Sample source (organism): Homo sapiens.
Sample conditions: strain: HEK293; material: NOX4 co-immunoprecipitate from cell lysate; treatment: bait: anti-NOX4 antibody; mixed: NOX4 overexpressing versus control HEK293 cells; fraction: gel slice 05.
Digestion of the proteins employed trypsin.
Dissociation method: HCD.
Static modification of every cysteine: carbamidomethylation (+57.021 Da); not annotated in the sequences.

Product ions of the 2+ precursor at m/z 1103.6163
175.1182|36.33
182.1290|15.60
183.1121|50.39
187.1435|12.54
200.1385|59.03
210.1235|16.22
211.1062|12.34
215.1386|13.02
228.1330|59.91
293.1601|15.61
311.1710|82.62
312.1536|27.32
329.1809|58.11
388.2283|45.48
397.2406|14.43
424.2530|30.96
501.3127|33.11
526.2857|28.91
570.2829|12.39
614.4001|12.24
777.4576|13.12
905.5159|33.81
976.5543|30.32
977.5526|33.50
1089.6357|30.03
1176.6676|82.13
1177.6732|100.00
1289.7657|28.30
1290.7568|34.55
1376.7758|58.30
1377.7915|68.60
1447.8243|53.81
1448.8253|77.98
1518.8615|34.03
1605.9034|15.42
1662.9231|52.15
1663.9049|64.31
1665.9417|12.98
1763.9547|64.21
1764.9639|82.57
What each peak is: y1 175.1182 | y3 388.2283 | y4 501.3127 | y5 614.4001 | y6 777.4576 | y7 905.5159 | y8 976.5543 | y9 1089.6357 | y10 1176.6676 | y11 1289.7657 | y12 1376.7758 | y13 1447.8243 | y14 1518.8615 | y15 1605.9034 | y16 1662.9231 | y17 1763.9547 | b2 228.1330 | b3 329.1809 | b2-H2O 210.1235 | b2-NH3 211.1062 | b3-H2O 311.1710 | b3-NH3 312.1536 | b4-H2O 424.2530 | b5-NH3 526.2857 | a2 200.1385 | int TI-CO 187.1435 | int TI 215.1386 | y8 isotope 977.5526 | y10 isotope 1177.6732 | y13 isotope 1448.8253 | y17 isotope 1764.9639
Assignment: QVTITGSAASISLAQYLINVR picked at isotope +1 (confidence 90%)
Molecular formula: C97H165N27O31; Calculated mass: 2204.2165 Da; Explained intensity: 82%; Bond coverage: 18 of 20; Measured neutral mass: 2205.218 Da (M+1 peak)